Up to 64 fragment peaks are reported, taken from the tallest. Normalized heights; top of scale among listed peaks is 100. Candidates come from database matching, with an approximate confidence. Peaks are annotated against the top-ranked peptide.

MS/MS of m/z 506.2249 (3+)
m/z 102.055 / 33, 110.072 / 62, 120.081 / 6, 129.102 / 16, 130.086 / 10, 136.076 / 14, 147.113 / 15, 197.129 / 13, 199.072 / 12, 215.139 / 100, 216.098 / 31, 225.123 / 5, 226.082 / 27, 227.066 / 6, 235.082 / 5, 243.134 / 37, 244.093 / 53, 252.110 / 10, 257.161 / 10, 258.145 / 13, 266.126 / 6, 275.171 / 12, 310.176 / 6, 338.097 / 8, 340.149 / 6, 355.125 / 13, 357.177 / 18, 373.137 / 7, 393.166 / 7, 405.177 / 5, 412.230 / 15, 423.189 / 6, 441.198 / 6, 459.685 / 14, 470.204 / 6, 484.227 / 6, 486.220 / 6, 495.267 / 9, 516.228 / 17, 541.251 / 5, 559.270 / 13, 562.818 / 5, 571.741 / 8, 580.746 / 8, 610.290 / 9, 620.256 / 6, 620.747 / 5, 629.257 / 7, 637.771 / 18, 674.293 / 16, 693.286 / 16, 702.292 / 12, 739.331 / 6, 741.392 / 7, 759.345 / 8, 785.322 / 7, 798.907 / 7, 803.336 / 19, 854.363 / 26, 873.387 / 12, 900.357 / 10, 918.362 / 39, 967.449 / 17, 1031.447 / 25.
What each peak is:
  147.113 y1+ +K
  275.171 y2+ +Q
  412.230 y3+ +H
  559.270 y4+ +M(ox)
  674.293 y5+ +D
  803.336 y6+ +E
  918.362 y7+ +D
  459.685 y7++
  1031.447 y8+ +L
  516.228 y8++
  580.746 y9++ +E
  637.771 y10++ +N
  702.292 y11++ +E
  243.134 b2+ +LE
  357.177 b3+ +N
  486.220 b4+ +E
  129.102 y1-H2O+
  130.086 y1-NH3+
  257.161 y2-H2O+
  258.145 y2-NH3+
  495.267 y4-CH4SO+
  785.322 y6-H2O+
  393.166 y6-H2O++
  854.363 y7-CH4SO+
  900.357 y7-H2O+
  967.449 y8-CH4SO+
  484.227 y8-CH4SO++
  571.741 y9-H2O++
  629.257 y10-NH3++
  693.286 y11-H2O++
  225.123 b2-H2O+
  340.149 b3-NH3+
  215.139 a2+
  216.098 internal EN-CO
  226.082 internal EN-H2O
  244.093 internal EN
  266.126 internal HQ
  355.125 internal ENE-H2O
  373.137 internal ENE
  102.055 E immonium
  110.072 H immonium
Ranked matches:
1. LENELDEDM(ox)HQK (very high, 99%)
Modifications: oxidation on M9
Calculated mass: 1515.6511 Da
Precursor mass error: +1.1 ppm
Matched intensity: 82%
Bonds covered: 11 of 11
From protein: Phenazine biosynthesis-like domain-containing protein (PBLD, P30039)
Neutral mass: 1515.653 Da
Residues the ladder does not order: none

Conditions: The biological material was derived from Homo sapiens. Sample details: method: Q Exactive, LC-MS/MS. The peptide ions were fragmented by HCD.